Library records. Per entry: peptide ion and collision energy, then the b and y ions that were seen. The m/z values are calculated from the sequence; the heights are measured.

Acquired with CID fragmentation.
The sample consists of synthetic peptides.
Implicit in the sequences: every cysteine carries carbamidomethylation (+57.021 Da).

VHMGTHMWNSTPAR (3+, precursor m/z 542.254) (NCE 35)
<peaks>
(175.119,0.01) y1
(237.135,0.28) b2
(323.169,0.01) y6^2
(332.155,0.08) b6^2
(343.209,0.08) y3
(368.175,0.11) b3
(397.675,0.10) b7^2
(416.209,0.01) y7^2
(425.197,0.01) b4
(444.257,0.07) y4
(481.729,0.09) y8^2
(490.715,0.10) b8^2
(526.244,0.02) b5
(531.289,0.26) y5
(547.737,0.03) b9^2
(550.259,0.05) y9^2
(591.253,0.05) b10^2
(600.783,0.02) y10^2
(629.293,0.19) y11^2
(641.776,0.04) b11^2
(645.331,0.32) y6
(663.303,0.12) b6
(694.814,1.00) y12^2
(725.821,0.02) b13^2
(763.343,0.04) y13^2
(794.344,0.06) b7
(831.411,0.20) y7
(962.451,0.05) y8
</peaks>

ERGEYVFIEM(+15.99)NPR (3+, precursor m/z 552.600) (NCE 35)
<peaks>
(267.129,0.02) y4^2
(272.172,0.16) y2
(286.151,0.02) b2
(318.143,0.02) b5^2
(331.650,0.13) y5^2
(343.172,0.02) b3
(367.677,0.11) b6^2
(386.215,0.22) y3
(388.192,0.33) y6^2
(441.211,0.59) b7^2
(461.726,0.54) y7^2
(472.215,0.03) b4
(497.753,0.46) b8^2
(511.260,0.07) y8^2
(533.250,0.47) y4
(562.275,0.07) b9^2
(635.278,0.26) b5
(657.313,0.05) y10^2
(662.293,1.00) y5
(692.814,0.14) b11^2
(734.347,0.53) b6
(741.340,0.05) b12^2
(763.875,0.06) y12^2
(775.377,0.41) y6
(881.415,0.46) b7
(922.445,0.16) y7
(994.499,0.08) b8
</peaks>

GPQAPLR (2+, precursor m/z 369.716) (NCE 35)
<peaks>
(155.081,0.13) b2
(175.119,0.09) y1
(228.650,0.13) y4^2
(283.140,0.28) b3
(288.203,0.02) y2
(292.679,0.10) y5^2
(341.206,0.21) y6^2
(354.177,0.38) b4
(385.256,0.61) y3
(451.230,0.01) b5
(456.293,1.00) y4
(564.314,0.04) b6
(584.352,0.41) y5
</peaks>